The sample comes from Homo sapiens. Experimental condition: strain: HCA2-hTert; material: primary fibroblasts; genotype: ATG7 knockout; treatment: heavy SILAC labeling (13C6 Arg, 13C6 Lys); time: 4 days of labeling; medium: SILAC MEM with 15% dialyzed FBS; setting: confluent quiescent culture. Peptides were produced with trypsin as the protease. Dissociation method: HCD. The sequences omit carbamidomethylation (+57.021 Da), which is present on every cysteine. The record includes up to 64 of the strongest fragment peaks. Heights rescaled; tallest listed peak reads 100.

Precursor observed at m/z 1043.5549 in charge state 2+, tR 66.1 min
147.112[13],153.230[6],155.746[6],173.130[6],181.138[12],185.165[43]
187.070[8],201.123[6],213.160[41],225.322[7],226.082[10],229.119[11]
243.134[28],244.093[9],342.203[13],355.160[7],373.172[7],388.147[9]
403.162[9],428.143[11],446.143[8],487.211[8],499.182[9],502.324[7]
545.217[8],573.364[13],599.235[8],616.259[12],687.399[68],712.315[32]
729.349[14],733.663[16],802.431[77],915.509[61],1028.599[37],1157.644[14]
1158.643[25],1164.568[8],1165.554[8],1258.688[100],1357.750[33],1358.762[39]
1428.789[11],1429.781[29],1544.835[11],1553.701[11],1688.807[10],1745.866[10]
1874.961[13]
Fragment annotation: 147.112 = y1; 173.130 = int. VT-CO; 185.165 = a2; 187.070 = int. DA; 201.123 = int. VT; 213.160 = b2; 226.082 = int. EN-H2O; 229.119 = int. VE; 243.134 = int. EI; 244.093 = int. EN; 342.203 = b3; 373.172 = int. SDAV; 388.147 = int. NSDA; 502.324 = y4; 573.364 = y5; 687.399 = y6; 712.315 = b7-NH3; 729.349 = b7; 802.431 = y7; 915.509 = y8; 1028.599 = y9; 1157.644 = y10; 1258.688 = y11; 1357.750 = y12; 1358.762 = y12 isotope; 1428.789 = y13
Possible sequences:
- IVENSDAVTEILN[Deamidated]NAELLK (85%)
- IVENSDAVTEILNN[Deamidated]AELLK (5%)
Calculated monoisotopic mass: 2085.0841 Da; Mass error: +5.3 ppm; Intensity explained: 74%; Backbone bonds with an ion: 13 of 18; Taxon: Homo sapiens; Observed mass: 2085.095 Da